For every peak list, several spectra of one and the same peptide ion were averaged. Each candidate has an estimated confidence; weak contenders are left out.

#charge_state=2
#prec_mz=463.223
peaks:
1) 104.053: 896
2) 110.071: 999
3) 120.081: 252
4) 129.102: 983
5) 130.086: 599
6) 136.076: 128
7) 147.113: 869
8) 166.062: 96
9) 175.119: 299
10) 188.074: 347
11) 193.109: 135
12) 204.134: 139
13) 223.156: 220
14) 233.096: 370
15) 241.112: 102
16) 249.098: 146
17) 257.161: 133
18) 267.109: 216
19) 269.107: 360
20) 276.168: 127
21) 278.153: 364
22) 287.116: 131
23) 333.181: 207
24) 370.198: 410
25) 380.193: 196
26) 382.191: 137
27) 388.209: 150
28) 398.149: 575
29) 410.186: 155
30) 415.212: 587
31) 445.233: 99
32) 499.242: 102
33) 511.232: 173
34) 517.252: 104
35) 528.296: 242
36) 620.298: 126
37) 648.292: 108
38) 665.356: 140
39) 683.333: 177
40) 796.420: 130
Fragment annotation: y1 +K 147.11 | y2 +M 278.15 | y3 +H 415.21 | y4 +L 528.30 | y5 +H 665.36 | y5^2+ 333.18 | b3 +MEH 398.15 | b4 +L 511.23 | b5 +H 648.29 | y1-H2O 129.10 | y1-NH3 130.09 | a2 233.10 | a5 620.30 | internal-HM-CO 241.11 | internal-EH-H2O 249.10 | internal-EH 267.11 | internal-HM 269.11 | internal-EHL 380.19 | internal-LHM 382.19 | internal-HLH 388.21 | internal-EHLH 517.25 | imm(M) 104.05 | imm(H) 110.07
Candidates:
* MEHLHMK (high, 99%)
Modified residues: none | Elemental formula: C39H64N12O10S2 | Theoretical neutral mass: 924.4310 Da | Explained intensity: 74% | Backbone bonds with an ion: 5 of 6 | Order not shown by the fragments: M1-E2

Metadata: Sample: Escherichia coli. The data were collected using HCD fragmentation.